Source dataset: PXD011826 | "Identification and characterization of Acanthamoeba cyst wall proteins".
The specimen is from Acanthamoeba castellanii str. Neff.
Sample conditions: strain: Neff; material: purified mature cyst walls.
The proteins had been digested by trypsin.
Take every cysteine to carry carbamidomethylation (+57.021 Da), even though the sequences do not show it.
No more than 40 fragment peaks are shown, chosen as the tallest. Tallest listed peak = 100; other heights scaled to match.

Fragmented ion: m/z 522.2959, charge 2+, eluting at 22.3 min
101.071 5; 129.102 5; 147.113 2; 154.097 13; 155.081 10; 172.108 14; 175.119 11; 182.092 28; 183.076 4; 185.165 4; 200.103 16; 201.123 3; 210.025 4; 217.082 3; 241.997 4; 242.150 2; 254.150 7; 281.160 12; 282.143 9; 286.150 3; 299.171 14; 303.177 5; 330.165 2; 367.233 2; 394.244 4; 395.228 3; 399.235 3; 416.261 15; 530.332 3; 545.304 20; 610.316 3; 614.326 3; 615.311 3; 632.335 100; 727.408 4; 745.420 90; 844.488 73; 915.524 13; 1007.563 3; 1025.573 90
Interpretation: QAVLSELQR
Chance of being right: 0.99
PTMs: none | Molecular formula: C44H78N14O15 | Calculated mass: 1042.5771 Da | Precursor mass error: +0.1 ppm | Bonds covered: 8 of 8 | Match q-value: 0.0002 | Protein match: WH2 motif domain containing protein (ACA1_127630, L8GE17) | Location: 98-106 | Species: Acanthamoeba castellanii | Observed mass: 1042.577 Da | Residues whose order the peaks leave open: none
Assignments: y(1) (175.119), y(2) (303.177), y(3) (416.261), y(4) (545.304), y(5) (632.335), y(6) (745.420), y(7) (844.488), y(8) (915.524), b(2) (200.103), b(3) (299.171), y(2)-NH3 (286.150), y(3)-NH3 (399.235), y(5)-H2O (614.326), y(5)-NH3 (615.311), y(6)-H2O (727.408), b(2)-H2O (182.092), b(2)-NH3 (183.076), b(3)-H2O (281.160), b(3)-NH3 (282.143), b(4)-H2O (394.244), b(4)-NH3 (395.228), b(6)-H2O (610.316), a(1) (101.071), a(2) (172.108), int LS (201.123), int SE (217.082), int LQ (242.150), int LSE (330.165)